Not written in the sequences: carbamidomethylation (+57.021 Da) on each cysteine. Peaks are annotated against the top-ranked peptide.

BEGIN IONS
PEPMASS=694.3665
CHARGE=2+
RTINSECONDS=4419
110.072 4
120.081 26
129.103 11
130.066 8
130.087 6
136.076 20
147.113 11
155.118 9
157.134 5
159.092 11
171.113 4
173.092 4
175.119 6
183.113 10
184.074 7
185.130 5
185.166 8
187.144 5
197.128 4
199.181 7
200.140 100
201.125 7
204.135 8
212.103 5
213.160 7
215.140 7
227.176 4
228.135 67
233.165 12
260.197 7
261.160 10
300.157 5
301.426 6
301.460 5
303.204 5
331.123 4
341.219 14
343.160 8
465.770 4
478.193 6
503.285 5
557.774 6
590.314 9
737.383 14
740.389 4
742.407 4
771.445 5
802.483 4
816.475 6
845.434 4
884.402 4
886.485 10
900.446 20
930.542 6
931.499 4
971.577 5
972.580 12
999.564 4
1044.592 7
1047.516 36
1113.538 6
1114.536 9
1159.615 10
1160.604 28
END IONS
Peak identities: 200.140 a2, 228.135 b2, 1047.516 y8, 1160.604 y9, 120.081 immonium F, 900.446 y7, 136.076 immonium Y, 737.383 y6, 341.219 b3, 233.165 internal-IF-CO, 129.103 y1-H2O, 147.113 y1, 261.160 internal-IF, 590.314 y5, 343.160 internal-NDI, 199.181 internal-II-CO, 260.197 y2, 130.087 y1-NH3, 478.193 internal-FTND, 331.123 internal-TND, 227.176 internal-II
Top candidate: NIIFYFTNDIK
Confidence in the match: firm
Molecular formula: C67H98N14O18
Mass error: +0.1 ppm
Protein match: UDP glucuronosyltransferase 5 family, polypeptide C3 isoform X4 (ugt5c3, A0AC58HTM5)
Position in protein: 232-242
Protein's organism: Danio rerio

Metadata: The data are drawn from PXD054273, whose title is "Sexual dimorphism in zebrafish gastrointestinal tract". Sample source (organism): Danio rerio. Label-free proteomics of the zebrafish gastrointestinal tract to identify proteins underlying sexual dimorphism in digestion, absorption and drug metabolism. Experimental condition: material: gastrointestinal tract. The protein sample was treated with trypsin for digestion. Fragmentation was carried out by HCD, with Q Exactive HF as the instrument.